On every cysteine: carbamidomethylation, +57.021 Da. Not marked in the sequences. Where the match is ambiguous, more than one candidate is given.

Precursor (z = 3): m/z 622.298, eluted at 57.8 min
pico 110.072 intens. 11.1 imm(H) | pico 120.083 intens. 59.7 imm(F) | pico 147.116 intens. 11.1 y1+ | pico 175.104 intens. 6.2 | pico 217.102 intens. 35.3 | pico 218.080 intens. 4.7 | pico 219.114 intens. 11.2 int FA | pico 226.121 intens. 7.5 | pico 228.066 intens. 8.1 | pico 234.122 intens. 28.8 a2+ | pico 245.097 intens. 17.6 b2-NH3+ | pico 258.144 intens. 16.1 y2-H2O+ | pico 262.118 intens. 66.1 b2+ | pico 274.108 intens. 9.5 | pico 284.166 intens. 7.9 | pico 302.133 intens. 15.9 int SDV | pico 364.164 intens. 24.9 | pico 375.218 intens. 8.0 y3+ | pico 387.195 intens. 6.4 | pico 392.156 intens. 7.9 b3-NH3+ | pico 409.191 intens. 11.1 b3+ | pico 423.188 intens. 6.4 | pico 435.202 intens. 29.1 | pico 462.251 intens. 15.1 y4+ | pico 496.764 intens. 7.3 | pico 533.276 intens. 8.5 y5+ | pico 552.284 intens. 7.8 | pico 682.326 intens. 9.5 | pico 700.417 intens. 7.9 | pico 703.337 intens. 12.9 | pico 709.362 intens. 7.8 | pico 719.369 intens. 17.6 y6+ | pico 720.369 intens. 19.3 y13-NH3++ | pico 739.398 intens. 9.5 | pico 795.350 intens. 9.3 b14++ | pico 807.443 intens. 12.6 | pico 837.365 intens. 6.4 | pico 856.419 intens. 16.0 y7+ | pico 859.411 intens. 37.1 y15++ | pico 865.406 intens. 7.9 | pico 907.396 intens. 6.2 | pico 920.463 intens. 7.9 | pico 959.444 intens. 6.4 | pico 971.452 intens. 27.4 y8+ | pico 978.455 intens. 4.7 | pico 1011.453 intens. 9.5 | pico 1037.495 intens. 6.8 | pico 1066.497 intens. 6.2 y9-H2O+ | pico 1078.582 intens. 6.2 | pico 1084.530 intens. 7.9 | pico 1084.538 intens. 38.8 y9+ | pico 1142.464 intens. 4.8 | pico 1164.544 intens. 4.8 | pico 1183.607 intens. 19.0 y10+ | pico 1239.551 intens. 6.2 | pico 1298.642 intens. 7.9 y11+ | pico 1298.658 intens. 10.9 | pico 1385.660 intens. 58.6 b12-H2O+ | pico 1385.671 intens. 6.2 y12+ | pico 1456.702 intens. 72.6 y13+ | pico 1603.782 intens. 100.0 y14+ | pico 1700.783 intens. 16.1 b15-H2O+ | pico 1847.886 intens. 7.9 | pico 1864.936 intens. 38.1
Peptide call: FNFASDVIDHWASVEK
P(correct): 0.99
Formula: C86H121N21O26
Calculated monoisotopic mass: 1863.8792 Da
Bonds covered: 15 of 15
Neutral mass: 1863.872 Da
Order not shown by the fragments: none

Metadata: The digestion used trypsin.